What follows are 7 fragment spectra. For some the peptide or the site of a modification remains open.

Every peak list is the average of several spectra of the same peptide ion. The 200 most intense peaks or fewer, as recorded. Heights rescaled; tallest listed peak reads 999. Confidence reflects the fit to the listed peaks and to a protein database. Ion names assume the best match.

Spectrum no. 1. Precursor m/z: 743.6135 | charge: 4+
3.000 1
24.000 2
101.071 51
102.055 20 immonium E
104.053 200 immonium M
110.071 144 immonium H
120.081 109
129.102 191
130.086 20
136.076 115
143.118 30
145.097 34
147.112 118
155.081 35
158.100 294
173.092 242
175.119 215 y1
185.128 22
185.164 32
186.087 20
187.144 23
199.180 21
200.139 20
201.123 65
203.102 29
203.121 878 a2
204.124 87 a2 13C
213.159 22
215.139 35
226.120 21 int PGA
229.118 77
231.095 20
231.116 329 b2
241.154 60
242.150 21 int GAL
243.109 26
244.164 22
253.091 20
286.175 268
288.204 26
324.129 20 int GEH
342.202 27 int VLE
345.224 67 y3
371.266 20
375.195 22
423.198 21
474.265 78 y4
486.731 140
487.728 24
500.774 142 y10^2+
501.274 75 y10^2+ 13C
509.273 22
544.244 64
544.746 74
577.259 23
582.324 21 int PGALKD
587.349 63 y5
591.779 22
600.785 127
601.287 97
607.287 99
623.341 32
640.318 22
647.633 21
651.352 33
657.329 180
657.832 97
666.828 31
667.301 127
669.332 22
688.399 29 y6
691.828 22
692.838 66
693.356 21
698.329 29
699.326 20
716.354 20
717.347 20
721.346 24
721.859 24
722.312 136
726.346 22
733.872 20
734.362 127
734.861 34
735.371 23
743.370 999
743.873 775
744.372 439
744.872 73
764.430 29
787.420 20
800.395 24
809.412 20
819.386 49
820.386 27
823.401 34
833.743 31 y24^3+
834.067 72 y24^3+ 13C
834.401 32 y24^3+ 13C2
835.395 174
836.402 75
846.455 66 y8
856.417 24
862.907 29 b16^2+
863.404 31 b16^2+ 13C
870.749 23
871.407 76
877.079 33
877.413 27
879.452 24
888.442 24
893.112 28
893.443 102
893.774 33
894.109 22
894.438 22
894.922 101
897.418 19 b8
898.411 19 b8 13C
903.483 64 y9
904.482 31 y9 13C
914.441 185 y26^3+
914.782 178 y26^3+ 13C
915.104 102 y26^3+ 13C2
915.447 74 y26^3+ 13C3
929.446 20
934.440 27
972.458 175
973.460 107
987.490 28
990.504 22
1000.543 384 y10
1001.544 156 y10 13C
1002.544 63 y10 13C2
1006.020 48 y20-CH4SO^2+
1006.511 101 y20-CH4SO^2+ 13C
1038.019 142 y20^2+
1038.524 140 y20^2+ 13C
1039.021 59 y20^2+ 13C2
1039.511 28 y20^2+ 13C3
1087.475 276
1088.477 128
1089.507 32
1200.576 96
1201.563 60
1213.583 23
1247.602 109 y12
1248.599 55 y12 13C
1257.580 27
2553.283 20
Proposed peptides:
#1 MVLETGEHPGALKDM(+15.99)VC(+57.02)SPGGTTIEAVR | 0.90
Residues whose order the peaks leave open: M1-V2, L3-E4, T5-H8, P9-V16, C17-S18, G21-T22, A26-V27

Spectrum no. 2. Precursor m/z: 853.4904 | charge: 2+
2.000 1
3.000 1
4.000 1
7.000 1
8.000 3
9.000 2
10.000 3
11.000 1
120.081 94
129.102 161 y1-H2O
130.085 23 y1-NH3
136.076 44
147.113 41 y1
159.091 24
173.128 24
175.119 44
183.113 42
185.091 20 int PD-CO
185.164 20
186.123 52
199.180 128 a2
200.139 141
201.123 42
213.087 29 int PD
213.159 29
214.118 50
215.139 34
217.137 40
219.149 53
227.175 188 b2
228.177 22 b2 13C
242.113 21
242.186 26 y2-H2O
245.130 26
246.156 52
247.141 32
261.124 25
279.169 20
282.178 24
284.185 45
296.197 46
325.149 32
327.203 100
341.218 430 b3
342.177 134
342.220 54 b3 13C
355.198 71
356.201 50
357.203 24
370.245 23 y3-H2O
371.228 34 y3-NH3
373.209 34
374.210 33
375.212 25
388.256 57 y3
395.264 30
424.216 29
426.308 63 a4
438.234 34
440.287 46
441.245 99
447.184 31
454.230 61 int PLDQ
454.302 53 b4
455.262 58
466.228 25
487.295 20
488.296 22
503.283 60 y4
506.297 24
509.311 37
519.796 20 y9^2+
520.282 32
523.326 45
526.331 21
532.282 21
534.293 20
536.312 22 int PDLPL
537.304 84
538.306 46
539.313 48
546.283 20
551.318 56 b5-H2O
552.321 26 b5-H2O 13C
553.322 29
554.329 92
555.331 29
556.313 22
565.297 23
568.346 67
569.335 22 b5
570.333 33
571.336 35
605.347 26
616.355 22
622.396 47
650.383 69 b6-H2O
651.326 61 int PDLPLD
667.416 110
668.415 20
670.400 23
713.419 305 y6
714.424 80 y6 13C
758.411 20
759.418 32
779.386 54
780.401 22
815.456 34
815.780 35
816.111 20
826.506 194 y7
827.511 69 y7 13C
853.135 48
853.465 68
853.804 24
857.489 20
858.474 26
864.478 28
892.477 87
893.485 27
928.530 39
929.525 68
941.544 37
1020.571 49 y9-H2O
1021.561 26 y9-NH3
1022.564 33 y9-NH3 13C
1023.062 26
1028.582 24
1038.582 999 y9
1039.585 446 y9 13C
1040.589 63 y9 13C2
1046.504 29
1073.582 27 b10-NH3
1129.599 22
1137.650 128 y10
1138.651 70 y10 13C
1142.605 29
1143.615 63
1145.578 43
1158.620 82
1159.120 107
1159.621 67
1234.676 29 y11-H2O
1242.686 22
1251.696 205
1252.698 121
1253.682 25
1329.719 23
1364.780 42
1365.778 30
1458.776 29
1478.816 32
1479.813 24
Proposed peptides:
#1 ILNIN(+0.98)VPDLPLDQIK | 0.60
#2 ILN(+0.98)INVPDLPLDQIK | 0.40

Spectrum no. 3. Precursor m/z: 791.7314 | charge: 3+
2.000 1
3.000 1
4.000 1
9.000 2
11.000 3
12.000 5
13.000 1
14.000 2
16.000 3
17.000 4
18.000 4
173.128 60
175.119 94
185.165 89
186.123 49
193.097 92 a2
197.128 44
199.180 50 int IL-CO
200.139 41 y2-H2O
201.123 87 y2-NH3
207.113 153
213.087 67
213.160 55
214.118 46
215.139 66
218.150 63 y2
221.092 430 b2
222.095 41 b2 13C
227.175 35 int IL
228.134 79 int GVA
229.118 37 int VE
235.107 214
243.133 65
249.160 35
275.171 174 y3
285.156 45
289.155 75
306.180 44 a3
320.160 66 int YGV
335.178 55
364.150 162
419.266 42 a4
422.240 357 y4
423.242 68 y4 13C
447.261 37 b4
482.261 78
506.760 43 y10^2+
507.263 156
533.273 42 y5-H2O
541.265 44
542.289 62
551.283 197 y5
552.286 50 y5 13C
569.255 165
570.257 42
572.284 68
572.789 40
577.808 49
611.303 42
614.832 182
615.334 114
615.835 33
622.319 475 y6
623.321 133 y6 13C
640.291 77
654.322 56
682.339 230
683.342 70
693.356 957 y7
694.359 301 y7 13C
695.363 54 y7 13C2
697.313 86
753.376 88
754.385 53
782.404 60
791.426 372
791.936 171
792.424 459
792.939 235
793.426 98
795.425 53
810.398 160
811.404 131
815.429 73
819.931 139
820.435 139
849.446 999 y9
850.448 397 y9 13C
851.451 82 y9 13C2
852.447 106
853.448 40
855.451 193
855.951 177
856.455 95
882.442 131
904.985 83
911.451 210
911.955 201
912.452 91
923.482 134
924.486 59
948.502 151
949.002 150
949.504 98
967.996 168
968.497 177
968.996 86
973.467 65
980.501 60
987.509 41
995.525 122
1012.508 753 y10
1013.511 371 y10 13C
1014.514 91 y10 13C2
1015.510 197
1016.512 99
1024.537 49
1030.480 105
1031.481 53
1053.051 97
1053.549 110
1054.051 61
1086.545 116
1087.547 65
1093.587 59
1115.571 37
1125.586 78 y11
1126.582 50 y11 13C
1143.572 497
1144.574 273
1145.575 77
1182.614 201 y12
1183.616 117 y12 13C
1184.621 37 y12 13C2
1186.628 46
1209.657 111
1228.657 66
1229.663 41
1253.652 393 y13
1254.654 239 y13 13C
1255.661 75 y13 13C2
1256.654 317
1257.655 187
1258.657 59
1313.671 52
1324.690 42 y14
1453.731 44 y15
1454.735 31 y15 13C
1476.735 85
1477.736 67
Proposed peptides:
#1 YGILGVEM(+57.02)EAAGIYGVAAEFGAK | 0.80
#2 YGILGVE(+57.02)MEAAGIYGVAAEFGAK | 0.15

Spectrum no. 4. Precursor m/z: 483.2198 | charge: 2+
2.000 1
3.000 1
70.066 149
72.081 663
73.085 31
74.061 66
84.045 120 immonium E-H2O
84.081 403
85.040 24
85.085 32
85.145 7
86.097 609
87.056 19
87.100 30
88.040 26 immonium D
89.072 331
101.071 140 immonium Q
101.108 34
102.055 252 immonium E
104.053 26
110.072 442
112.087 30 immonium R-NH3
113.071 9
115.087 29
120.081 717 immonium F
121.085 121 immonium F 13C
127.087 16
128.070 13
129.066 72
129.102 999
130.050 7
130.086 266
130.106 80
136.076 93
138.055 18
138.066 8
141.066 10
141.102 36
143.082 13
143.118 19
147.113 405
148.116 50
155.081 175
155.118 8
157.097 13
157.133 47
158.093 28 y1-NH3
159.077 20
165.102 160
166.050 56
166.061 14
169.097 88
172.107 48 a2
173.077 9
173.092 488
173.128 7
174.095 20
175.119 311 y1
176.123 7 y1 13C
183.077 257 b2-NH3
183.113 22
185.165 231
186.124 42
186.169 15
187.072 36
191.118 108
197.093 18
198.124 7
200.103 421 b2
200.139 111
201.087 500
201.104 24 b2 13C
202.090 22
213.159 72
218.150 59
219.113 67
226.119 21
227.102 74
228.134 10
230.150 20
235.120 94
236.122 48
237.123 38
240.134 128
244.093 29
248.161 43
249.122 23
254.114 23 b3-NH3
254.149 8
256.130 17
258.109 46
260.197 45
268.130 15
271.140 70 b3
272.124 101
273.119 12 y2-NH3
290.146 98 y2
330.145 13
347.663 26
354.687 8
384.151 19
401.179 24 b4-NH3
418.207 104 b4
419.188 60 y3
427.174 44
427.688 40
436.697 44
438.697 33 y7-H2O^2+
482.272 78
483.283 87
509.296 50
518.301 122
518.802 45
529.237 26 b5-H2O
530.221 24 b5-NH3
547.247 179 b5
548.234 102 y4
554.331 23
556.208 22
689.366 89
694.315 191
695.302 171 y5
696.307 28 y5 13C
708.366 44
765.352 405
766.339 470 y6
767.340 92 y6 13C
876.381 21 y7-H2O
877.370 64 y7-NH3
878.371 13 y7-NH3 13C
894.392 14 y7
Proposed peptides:
#1 AQAFEQ(+0.98)DR | 0.65
#2 AQ(+0.98)AFEQDR | 0.30

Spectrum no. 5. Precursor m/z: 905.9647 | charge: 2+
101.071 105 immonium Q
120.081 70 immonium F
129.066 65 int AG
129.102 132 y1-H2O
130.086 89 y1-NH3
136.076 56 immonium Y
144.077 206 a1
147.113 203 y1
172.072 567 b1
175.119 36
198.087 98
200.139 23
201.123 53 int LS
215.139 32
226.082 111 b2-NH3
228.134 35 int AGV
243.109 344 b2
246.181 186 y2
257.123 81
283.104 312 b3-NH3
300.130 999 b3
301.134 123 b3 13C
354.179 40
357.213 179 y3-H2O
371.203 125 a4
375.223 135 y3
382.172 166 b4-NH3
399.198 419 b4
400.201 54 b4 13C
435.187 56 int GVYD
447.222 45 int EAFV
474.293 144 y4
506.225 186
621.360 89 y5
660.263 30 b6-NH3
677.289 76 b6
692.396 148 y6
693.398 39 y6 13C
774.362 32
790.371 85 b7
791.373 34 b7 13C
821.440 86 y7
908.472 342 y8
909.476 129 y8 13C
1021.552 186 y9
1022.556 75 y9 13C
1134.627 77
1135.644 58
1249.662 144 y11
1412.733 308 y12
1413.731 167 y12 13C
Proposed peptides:
#1 (+43.01)-QAGVYDLLSEAFVEVK | 0.99
Residues whose order the peaks leave open: none

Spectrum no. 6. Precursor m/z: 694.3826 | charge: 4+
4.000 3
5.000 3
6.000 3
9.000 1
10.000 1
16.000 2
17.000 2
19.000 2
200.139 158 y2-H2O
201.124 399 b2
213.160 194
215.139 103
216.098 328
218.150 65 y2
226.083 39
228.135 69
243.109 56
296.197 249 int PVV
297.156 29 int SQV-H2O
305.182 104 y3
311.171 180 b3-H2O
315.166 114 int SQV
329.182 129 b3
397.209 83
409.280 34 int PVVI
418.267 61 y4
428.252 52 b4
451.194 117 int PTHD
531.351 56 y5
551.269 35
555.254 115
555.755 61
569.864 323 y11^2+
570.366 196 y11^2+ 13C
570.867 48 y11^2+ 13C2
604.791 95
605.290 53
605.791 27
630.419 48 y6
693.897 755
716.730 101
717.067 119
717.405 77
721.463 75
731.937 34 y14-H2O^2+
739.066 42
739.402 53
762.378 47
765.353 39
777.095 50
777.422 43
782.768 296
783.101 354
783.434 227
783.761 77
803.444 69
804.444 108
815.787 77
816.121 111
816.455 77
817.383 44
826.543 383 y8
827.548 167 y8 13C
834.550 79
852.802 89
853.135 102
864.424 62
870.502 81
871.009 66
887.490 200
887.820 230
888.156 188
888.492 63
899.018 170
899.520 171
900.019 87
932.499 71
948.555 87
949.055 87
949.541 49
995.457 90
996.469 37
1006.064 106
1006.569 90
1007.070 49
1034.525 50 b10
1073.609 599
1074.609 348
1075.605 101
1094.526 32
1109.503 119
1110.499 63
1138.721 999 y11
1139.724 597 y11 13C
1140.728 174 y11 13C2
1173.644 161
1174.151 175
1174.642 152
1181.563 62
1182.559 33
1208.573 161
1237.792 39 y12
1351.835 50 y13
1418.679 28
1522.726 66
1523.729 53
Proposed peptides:
#1 ISQVPTHDVGPYQ(+0.98)NVPSKPVVILSAK | 0.60
#2 ISQ(+0.98)VPTHDVGPYQNVPSKPVVILSAK | 0.35

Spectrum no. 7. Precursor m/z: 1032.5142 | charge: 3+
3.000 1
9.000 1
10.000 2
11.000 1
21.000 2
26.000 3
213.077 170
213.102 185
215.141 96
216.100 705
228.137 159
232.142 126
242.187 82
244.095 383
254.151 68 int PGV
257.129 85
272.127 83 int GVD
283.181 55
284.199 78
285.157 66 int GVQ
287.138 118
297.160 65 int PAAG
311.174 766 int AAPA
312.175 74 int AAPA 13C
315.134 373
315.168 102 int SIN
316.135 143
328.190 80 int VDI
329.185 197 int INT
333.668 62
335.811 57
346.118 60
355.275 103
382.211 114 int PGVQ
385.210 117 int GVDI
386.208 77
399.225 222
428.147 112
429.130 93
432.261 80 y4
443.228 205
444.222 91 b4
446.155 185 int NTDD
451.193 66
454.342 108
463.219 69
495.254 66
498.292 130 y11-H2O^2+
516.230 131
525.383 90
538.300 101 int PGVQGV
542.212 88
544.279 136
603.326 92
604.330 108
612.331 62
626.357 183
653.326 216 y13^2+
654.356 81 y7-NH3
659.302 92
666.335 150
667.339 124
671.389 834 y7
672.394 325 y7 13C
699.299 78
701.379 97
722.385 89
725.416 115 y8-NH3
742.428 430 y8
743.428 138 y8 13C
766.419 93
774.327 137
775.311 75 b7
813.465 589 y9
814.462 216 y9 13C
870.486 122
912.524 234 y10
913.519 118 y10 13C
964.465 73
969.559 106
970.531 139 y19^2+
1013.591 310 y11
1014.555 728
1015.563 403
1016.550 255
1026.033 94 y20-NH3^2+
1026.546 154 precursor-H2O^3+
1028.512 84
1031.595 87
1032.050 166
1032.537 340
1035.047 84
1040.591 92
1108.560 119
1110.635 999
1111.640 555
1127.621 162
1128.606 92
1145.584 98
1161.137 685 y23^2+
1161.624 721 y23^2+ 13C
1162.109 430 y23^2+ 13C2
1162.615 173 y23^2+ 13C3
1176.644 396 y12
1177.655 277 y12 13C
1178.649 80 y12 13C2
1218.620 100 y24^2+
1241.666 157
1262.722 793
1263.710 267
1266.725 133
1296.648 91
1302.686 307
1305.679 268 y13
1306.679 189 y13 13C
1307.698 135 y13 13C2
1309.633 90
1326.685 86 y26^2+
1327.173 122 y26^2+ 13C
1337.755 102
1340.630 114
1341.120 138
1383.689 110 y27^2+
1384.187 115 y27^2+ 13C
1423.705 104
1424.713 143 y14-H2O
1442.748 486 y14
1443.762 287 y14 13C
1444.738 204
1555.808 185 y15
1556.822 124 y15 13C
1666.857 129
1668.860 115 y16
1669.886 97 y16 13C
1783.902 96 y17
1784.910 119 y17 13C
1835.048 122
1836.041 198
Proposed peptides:
#1 (+58.01)-ASINTDDPGVQGVDIIHEYTVAAPAAGLSR | 0.99
Residues whose order the peaks leave open: A1-I3, T5-D6, P8-Q11, G12-V13, P24-A26, G27-R30

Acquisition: The specimen is from Escherichia coli. Ion dissociation was performed by HCD.